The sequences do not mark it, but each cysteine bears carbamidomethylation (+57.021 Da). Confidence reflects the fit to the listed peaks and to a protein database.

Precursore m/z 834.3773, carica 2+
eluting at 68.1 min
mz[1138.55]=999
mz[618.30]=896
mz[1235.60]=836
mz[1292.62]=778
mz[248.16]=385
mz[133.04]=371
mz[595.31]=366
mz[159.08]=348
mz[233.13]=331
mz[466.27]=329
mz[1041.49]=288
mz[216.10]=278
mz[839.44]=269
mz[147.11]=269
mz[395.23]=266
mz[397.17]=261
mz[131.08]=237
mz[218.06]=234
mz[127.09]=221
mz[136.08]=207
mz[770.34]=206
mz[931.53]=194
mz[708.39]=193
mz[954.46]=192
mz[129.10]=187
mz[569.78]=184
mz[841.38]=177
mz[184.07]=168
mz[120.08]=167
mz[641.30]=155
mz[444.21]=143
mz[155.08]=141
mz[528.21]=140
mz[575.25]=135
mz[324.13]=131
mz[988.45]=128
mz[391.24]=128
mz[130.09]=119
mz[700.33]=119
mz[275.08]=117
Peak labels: 120.08 [Imm-F], 127.09 [int GP-CO], 129.10 [y1-H2O], 130.09 [y1-NH3], 131.08 [a2], 133.04 [Imm-C(cam)], 147.11 [y1], 155.08 [int GP], 159.08 [b2], 216.10 [b3], 218.06 [int GC], 248.16 [y2], 275.08 [int GCG], 395.23 [y3], 397.17 [int PPSD], 466.27 [y4], 528.21 [int PPSDM], 569.78 [y10^2+], 595.31 [y5], 618.30 [y11^2+], 641.30 [int PPSDMI], 708.39 [y6], 839.44 [y7], 954.46 [y8], 1041.49 [y9], 1138.55 [y10], 1235.60 [y11], 1292.62 [y12]
Putative peptide: SAGCGPPSDMIEAFTK
Assignment confidence: 0.99
Precursor error: +4.2 ppm; Matched intensity: 82%; Source protein: Contactin-1 (CNTN1, Q12860); Residues: 886-901; Precursor neutral mass: 1666.740 Da

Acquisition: Sample species: Homo sapiens. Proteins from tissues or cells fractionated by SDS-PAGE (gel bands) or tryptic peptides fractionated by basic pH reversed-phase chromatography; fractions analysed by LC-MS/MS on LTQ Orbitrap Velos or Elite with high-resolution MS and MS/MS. The sample: clinical group: histologically normal; time: adult; material: frontal cortex; extract: basic reversed-phase peptide fractionation; method: basic reversed-phase fractionation, LTQ Orbitrap Elite; fraction: 12. How were the ions fragmented? By HCD.